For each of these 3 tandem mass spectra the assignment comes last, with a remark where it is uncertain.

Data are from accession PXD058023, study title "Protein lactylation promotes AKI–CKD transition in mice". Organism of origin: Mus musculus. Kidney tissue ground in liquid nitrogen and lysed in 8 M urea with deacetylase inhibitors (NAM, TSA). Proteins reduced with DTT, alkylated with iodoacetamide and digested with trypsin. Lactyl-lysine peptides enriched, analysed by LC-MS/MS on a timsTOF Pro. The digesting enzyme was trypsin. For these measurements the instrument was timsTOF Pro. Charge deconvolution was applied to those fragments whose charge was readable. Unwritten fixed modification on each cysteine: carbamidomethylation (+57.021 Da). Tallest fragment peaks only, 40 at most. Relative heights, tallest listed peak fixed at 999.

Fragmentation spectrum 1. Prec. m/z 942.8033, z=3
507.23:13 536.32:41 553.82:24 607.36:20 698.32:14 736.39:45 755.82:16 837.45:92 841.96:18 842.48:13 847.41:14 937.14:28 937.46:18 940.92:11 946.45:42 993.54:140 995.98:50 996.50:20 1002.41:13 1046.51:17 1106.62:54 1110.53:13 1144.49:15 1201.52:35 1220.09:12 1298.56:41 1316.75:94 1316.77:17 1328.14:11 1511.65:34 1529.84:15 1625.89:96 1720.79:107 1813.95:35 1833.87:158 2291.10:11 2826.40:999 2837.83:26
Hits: {"SSWWTHVEMGPPDPILGVTEAFK[hydroxyisobutyryl]R": "90%"}
Elemental formula: C130H192N32O37S
Explained intensity: 87%
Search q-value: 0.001
Ions assigned:
2826.40 prec
1833.87 b16
993.54 y8
1720.79 b15
1625.89 y14
1316.75 y11
837.45 y6
1106.62 y9
736.39 y5
536.32 y3
1298.56 b11
1813.95 y16
1201.52 b10
937.14 prec-NH3 3+
553.82 y9 2+
607.36 y4
841.96 y15 2+
755.82 b13 2+
1144.49 b9
698.32 b12 2+
1110.53 b20 2+
507.23 b8 2+
2291.10 b21

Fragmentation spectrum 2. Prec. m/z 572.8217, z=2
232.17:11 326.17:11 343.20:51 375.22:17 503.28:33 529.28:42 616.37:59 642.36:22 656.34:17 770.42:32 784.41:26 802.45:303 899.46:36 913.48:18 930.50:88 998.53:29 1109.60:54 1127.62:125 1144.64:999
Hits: {"K[hydroxyisobutyryl]QWLQEVK": "90%"}
Elemental formula: C53H85N13O15
Explained intensity: 88%
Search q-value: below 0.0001
Ions assigned:
1144.64 prec
802.45 y6
930.50 y7
616.37 y5
343.20 b2
529.28 b3
899.46 b6
503.28 y4
770.42 b5
998.53 b7
642.36 b4
913.48 y7-NH3
375.22 y3
326.17 b2-NH3

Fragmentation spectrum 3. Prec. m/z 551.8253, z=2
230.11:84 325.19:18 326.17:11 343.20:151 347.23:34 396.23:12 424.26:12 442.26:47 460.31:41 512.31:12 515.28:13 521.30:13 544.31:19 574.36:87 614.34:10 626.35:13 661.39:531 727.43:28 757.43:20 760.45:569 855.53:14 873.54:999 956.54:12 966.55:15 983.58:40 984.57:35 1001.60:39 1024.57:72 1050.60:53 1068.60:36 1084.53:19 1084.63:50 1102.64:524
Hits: {"TQLVSNLK[Lactyl]K": "75%"}
Ions assigned:
873.54 y7
760.45 y6
661.39 y5
1102.64 prec
343.20 b3
574.36 y4
230.11 b2
442.26 b4
460.31 y3
983.58 y8-H2O
1001.60 y8
984.57 y8-NH3
347.23 y2
325.19 b3-H2O
855.53 y7-H2O
515.28 int. SNLK[Lactyl]
956.54 b8